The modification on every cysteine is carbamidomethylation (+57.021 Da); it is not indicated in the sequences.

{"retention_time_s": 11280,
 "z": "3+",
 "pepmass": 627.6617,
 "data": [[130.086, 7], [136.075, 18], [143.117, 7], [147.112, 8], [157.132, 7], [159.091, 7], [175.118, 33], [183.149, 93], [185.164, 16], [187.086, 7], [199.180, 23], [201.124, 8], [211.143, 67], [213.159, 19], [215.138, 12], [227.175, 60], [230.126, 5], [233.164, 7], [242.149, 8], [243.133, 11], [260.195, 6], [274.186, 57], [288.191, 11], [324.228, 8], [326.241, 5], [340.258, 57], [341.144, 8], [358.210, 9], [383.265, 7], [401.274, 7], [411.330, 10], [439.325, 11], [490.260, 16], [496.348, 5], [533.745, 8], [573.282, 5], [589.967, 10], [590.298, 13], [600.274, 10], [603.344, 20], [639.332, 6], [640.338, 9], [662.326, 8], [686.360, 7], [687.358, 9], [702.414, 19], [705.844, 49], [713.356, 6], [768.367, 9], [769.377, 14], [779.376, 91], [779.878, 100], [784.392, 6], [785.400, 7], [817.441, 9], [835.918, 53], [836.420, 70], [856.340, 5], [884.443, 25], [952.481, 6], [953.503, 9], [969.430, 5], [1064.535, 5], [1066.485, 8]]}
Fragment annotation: 175.118 (y1), 183.149 (a2), 185.164 (internal VL-28), 201.124 (internal LS), 211.143 (b2), 213.159 (internal VL), 274.186 (y2), 324.228 (b3), 358.210 (internal PLF), 490.260 (y4), 589.967 (y16^3), 590.298 (y16^3 isotope), 603.344 (y5), 662.326 (y12^2), 702.414 (y6), 705.844 (y13^2), 779.376 (y14^2), 779.878 (y14^2 isotope), 817.441 (b8), 835.918 (y15^2), 836.420 (y15^2 isotope), 884.443 (y16^2), 1064.535 (y9)
Possible peptides:
1. LPLFSASTPQDVLSEVR and a sodium ion in place of a proton (+21.982 Da), position not fixed by the fragments | high

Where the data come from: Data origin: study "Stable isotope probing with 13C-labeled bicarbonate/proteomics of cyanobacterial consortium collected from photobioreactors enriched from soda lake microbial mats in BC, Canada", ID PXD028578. The sample: organism: cyanobacterial consortium (Candidatus Phormidium alkaliphilum with heterotrophic bacteria); material: cell pellet; treatment: 13C-bicarbonate (2% 13C); setting: stirred photobioreactor, 16:8 h light:dark. The enzyme used for digestion was trypsin. Setup: Q Exactive, HCD.